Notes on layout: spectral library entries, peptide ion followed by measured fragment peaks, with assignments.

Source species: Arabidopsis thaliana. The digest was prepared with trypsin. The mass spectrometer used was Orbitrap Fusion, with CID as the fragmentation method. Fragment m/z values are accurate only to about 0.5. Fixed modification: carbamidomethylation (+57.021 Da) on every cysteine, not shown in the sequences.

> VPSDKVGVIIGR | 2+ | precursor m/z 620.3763
399.05[12%] <b4>
421.66[7%]
428.19[7%]
458.22[6%] <y4>
505.95[12%]
506.96[13%]
509.28[5%] <b5-H2O>
513.67[7%]
522.31[16%] <y10++>
522.75[5%]
527.34[14%] <b5>
557.04[5%]
557.49[6%] <y5>
562.17[8%]
566.71[9%]
567.33[18%]
567.84[9%]
571.00[100%] <y11++>
577.78[6%]
578.78[6%]
579.74[5%]
582.51[11%]
584.68[12%]
585.09[7%]
585.44[8%]
585.75[11%]
588.13[7%]
588.80[6%]
590.56[5%]
593.37[41%]
593.87[27%]
594.42[14%]
596.42[5%] <y6-H2O>
598.20[7%]
599.75[5%]
600.17[9%]
600.79[5%]
601.88[29%]
602.36[11%]
602.81[44%]
603.59[21%]
604.95[5%]
605.80[7%]
608.37[20%] <b6-H2O>
609.16[18%]
610.23[5%]
610.71[13%]
611.31[75%] <parent-H2O++>
611.88[24%]
612.29[11%]
614.38[27%] <y6>
615.32[5%] <y6 iso1>
713.47[36%] <y7>
717.49[8%]
801.50[16%]
815.36[6%]
841.67[15%] <y8>
844.00[11%]
857.98[30%]
866.48[7%]
956.71[5%] <y9>
1043.46[5%]
1043.83[7%]
1044.51[5%]
Assignment confidence: 99%

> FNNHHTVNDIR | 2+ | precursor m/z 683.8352
288.19[85%] <y2>
289.17[4%]
341.03[18%]
355.01[11%]
429.03[45%]
429.52[5%]
485.08[7%]
496.19[7%] <b4-NH3>
497.05[4%]
503.18[4%]
513.25[7%] <b4>
517.18[7%] <y4>
536.64[3%]
553.27[14%] <y9++>
568.80[5%]
569.30[8%]
569.65[5%]
570.10[9%]
585.54[4%]
587.68[4%]
610.15[9%] <y10++>
610.75[5%]
615.67[5%]
616.30[7%] <y5>
622.41[6%]
626.12[3%]
626.54[8%]
627.02[6%]
631.14[5%]
631.72[7%]
647.94[3%]
649.04[5%]
650.36[11%] <b5>
650.86[4%]
651.48[4%]
652.70[5%]
656.70[6%]
661.88[6%]
664.13[3%]
664.82[9%]
665.64[42%]
666.24[39%]
666.80[13%]
667.24[4%]
669.28[4%]
673.75[5%]
674.25[9%]
674.78[41%] <parent-H2O++>
675.37[92%]
675.98[4%]
717.42[12%] <y6>
718.41[4%] <y6 iso1>
751.29[4%] <b6>
850.39[4%] <b7>
854.29[13%] <y7>
854.66[9%]
855.29[7%]
991.67[6%]
1062.28[7%]
1062.73[4%]
1063.46[5%]
1079.46[100%] <b9>
1080.48[16%] <b9 iso1>
1192.52[4%] <b10>
Assignment confidence: 99%